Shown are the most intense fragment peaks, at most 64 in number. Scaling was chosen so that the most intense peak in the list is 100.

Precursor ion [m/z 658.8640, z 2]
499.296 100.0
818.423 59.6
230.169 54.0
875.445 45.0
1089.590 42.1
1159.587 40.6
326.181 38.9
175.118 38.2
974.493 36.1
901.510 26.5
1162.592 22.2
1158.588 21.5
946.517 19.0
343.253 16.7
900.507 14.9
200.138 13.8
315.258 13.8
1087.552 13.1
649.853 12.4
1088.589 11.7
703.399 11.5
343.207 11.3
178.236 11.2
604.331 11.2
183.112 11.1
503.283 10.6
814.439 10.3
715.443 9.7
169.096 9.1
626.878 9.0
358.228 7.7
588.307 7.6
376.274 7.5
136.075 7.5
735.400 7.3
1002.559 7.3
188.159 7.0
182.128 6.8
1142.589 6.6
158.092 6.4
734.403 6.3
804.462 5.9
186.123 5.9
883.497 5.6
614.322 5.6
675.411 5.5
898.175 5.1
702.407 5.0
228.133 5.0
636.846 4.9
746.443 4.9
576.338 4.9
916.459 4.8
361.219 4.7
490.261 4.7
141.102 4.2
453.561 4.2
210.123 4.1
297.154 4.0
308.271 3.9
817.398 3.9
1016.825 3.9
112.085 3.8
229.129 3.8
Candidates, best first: {"(tmt)-IC(cam)TVDGVPAR": 0.99}
Mods: a TMT 6/10/11-plex tag on the N-terminus and carbamidomethylation on C2
Elemental formula: C53[13C]4H98N15[15N]O17S
Intensity explained: 51%
Backbone bonds with an ion: 8 of 9
From protein: RAS related (RRAS, A0ABI7ZNF5)
Species: Felis catus
Measured neutral mass: 1315.713 Da
Stretches of unproven order: P8-A9
Ions assigned:
499.296 y5
818.423 b5
230.169 intact tag
875.445 b6
326.181 y3-NH3
175.118 y1
343.253 b1
315.258 a1
649.853 parent-H2O²⁺
703.399 b4
343.207 y3
604.331 b3
503.283 b2
814.439 y8
169.096 int(PA)
158.092 y1-NH3
614.322 y6
576.338 a3
141.102 int(PA-CO)
112.085 R-NH3 immonium
229.129 y2-NH3

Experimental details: Organism(s): Felis catus. Recorded for this sample: material: kidney cortex. Digestion of the proteins employed trypsin. The peptides were measured on Orbitrap Fusion Lumos.